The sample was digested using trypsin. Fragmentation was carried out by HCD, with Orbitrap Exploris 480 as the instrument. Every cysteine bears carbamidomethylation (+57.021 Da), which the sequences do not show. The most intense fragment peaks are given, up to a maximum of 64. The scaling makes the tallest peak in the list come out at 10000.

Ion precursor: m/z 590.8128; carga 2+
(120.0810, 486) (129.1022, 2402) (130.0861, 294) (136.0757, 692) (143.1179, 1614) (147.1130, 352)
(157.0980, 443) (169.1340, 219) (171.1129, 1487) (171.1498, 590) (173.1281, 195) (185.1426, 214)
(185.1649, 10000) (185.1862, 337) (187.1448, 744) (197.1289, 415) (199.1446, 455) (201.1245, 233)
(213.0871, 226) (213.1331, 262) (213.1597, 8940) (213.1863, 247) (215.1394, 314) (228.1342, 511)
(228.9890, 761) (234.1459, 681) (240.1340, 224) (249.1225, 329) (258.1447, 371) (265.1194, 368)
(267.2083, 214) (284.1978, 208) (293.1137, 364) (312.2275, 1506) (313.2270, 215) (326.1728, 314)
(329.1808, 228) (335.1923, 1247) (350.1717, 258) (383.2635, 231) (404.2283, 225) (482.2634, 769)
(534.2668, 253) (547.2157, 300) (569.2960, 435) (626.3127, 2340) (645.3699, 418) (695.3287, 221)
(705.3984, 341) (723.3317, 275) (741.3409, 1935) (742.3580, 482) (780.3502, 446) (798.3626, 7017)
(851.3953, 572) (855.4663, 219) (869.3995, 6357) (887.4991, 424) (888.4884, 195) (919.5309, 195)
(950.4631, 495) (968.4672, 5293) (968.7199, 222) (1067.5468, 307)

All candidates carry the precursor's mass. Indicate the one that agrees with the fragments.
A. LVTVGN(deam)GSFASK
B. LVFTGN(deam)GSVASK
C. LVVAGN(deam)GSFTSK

It is C, LVVAGN(deam)GSFTSK. How many b and y ions does each candidate match? 6 for A, 6 for B and 15 for C.

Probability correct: 99%
Assignments: a2 185.1649; b2 213.1597; y8 798.3626; y9 869.3995; y10 968.4672; y1-H2O 129.1022; y6 626.3127; y7 741.3409; VA-CO internal 143.1179; b3 312.2275; VA internal 171.1129; y3 335.1923; y4 482.2634; y2 234.1459; VV-CO internal 171.1498; y9-H2O 851.3953; VAG internal 228.1342; y10-H2O 950.4631; Imm-F 120.0810; VV internal 199.1446; y8-H2O 780.3502; y5 569.2960; y1 147.1130; FT internal 249.1225; y11 1067.5468; y1-NH3 130.0861; y7-H2O 723.3317; y11++ 534.2668; b4 383.2635